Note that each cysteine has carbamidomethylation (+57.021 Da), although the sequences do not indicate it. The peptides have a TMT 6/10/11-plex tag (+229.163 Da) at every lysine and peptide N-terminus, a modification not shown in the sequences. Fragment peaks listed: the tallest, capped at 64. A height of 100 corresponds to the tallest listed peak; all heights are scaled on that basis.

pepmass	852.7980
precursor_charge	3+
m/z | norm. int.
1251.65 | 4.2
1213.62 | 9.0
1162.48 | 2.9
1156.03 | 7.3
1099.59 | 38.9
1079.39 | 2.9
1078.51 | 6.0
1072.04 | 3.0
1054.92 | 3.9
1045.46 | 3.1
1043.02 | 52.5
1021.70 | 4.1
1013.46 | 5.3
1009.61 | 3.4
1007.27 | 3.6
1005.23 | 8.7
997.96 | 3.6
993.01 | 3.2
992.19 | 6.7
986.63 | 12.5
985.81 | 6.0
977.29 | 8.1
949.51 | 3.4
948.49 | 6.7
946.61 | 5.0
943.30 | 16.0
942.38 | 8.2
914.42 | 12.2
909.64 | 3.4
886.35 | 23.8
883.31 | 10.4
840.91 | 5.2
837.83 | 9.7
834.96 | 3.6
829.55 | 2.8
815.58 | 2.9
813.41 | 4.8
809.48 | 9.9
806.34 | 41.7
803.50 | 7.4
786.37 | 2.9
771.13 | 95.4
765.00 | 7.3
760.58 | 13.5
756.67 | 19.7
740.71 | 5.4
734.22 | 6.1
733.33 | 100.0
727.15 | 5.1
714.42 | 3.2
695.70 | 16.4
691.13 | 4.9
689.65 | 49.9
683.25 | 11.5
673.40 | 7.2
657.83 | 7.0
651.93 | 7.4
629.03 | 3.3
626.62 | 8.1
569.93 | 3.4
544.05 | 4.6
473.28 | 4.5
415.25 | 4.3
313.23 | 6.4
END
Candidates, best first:
1) KFQNCDLFVTDGSLLLDL (confidence 0.99)
Molecular formula: C110[13C]8H188N24[15N]2O34S; Monoisotopic mass: 2555.3711 Da; Precursor error: +0.4 ppm; Share of listed intensity explained: 30%; Bonds covered: 9 of 17; Source protein: Enhancer of mRNA-decapping protein 3 (EDC3, P39998)
Peaks accounted for: y4 (473.28); b6++ (626.62); y6 (673.40); b7++ (683.25); b8++ (756.67); b9++ (806.34); b11++ (914.42); b12++ (942.38); y9 (946.61); b13-H2O++ (977.29); b14++ (1043.02); y10 (1045.46); b15++ (1099.59); b17++ (1213.62); b6 (1251.65)

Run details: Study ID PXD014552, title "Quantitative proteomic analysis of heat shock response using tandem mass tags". Sample: Saccharomyces cerevisiae. Yeast proteome changes during the heat shock response were quantified with TMT 2-plex labelling to assess the precision of peptide-level quantitation using multinotch MS3. Each labelled mix combines two conditions, was fractionated by basic-pH reversed-phase chromatography, and was analysed as a series of fractions; three such experiments were run. Conditions of this sample: run type: fraction series; method: TMT 2-plex, multinotch SPS-MS3, Orbitrap Fusion; fraction: super-fraction 10. Fragments were measured at unit resolution, so match them within 0.5 m/z.